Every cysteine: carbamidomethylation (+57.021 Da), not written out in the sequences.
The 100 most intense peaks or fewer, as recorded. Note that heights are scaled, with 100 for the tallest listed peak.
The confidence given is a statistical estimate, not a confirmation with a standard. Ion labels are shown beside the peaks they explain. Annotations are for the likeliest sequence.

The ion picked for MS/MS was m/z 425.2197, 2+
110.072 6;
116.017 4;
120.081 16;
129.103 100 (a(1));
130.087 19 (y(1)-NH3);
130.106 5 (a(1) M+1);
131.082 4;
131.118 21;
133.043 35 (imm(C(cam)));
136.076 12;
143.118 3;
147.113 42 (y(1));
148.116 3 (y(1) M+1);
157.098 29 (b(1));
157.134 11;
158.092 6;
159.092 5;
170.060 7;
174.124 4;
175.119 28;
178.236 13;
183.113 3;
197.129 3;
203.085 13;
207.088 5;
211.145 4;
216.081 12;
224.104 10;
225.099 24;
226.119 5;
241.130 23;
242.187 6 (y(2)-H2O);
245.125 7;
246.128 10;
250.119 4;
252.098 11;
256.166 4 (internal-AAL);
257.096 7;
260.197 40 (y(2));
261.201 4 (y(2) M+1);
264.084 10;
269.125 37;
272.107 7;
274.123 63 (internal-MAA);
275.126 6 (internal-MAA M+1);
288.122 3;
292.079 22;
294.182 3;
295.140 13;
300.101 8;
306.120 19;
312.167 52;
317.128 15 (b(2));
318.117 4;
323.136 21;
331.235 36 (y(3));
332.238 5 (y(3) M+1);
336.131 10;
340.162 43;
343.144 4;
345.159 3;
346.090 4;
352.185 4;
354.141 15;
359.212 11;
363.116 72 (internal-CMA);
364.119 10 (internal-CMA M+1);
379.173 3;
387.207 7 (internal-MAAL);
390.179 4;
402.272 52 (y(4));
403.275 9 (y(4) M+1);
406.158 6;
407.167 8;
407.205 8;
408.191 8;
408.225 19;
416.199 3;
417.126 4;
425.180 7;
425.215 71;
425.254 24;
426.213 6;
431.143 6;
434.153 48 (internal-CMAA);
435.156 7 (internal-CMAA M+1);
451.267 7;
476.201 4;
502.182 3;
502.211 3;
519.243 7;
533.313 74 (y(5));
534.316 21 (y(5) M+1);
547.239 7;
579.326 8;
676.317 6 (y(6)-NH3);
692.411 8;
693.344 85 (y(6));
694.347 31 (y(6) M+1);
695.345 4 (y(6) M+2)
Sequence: [Carbamyl]-LCMAALK 80%
Measured neutral mass: 848.425 Da

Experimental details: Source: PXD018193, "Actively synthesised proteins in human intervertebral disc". Derived from Homo sapiens. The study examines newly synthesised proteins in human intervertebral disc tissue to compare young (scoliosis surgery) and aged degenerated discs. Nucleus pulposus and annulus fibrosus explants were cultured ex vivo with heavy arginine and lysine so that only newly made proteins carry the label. Sample details: material: nucleus pulposus; clinical group: adolescent idiopathic scoliosis (young, non-degenerated); treatment: ex vivo explant culture with heavy arginine and lysine in hypoxia (1% oxygen); time: 7 days; medium: arginine- and lysine-free alpha-MEM with 10% dialysed FBS, Arg6 and Lys4. Digestion was done with trypsin. Recorded with HCD fragmentation (instrument: Orbitrap Fusion Lumos).